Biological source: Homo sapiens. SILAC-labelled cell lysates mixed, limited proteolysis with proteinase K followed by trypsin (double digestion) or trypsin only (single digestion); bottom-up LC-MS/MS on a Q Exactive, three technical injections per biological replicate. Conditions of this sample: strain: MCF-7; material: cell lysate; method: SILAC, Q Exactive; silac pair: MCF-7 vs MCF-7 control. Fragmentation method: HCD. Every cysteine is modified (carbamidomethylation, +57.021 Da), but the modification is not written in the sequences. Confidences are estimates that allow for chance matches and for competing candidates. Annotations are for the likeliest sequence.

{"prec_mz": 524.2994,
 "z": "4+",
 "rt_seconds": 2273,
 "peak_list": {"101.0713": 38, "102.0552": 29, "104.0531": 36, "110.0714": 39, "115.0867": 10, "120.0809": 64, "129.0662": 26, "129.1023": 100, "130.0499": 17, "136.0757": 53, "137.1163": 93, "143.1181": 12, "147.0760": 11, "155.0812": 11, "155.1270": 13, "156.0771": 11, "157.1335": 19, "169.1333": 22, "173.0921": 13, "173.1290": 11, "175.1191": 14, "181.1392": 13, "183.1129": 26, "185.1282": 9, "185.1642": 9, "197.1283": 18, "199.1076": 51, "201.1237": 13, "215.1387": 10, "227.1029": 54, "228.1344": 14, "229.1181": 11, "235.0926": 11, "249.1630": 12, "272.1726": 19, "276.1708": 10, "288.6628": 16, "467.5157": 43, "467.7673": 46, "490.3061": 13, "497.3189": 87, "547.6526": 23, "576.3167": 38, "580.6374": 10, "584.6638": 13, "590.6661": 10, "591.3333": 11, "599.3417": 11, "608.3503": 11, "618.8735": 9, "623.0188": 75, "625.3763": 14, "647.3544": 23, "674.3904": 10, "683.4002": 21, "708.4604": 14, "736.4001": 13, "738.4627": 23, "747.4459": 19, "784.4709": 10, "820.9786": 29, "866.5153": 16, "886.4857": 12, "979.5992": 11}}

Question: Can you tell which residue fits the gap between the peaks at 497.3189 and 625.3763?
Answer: Between the peaks lies a gap of 128.0574, matching glutamine (Q), for which the residue mass is 128.0586.

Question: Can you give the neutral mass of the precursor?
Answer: The calculation (m/z − 1.00728) × 4 returns 2093.168 Da.

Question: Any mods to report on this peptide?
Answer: No, none to report.

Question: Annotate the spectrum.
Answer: y1 +R at 175.1191, y2 +P at 272.1726, y4 +PK at 497.3189, y4²⁺ at 249.1630, y5 +Q at 625.3763, y6 +L at 738.4627, y7 +Q at 866.5153, y8 +L at 979.5992, y8²⁺ at 490.3061, y10²⁺ +EK at 618.8735, y11²⁺ +E at 683.4002, y12²⁺ +K at 747.4459, y13²⁺ +F at 820.9786, y13³⁺ at 547.6526, y14³⁺ +E at 590.6661, y15³⁺ +P at 623.0188, y15⁴⁺ at 467.5157, b2 +GA at 129.0662, b3 +V at 228.1344, b16³⁺ at 608.3503, y11-H2O²⁺ at 674.3904, a2 at 101.0713, Imm-E at 102.0552, Imm-F at 120.0809, y15⁴⁺ 13C at 467.7673

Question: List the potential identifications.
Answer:
  GAVPEFKEEKLQLQPKPR: 99%